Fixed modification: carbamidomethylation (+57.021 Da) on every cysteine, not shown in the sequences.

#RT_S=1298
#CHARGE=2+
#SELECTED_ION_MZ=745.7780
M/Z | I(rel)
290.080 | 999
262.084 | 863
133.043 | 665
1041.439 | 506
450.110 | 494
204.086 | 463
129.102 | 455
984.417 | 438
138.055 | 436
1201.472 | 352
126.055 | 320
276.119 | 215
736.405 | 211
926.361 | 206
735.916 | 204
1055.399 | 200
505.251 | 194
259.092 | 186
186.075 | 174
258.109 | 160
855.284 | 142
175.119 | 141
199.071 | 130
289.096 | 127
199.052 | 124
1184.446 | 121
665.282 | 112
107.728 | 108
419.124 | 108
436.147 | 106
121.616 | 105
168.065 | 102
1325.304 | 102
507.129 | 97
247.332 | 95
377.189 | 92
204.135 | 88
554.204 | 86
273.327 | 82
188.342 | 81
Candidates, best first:
  CECGPGGHVTCQE	0.99
Mass error: +2.0 ppm
Cleavages seen: 6 of 12
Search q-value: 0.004
From protein: IgGFc-binding protein (FCGBP, Q9Y6R7)
Protein's organism: Homo sapiens
What each peak is:
133.04	a1
258.11	y2-H2O
259.09	y2-NH3
262.08	a2
276.12	y2
289.10	internal CQ
290.08	b2
419.12	y3-NH3
436.15	y3
450.11	b3
507.13	b4
855.28	b8
984.42	y9
1041.44	y10
1055.40	b10
1184.45	y11-NH3
1201.47	y11

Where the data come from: For digestion, trypsin was used.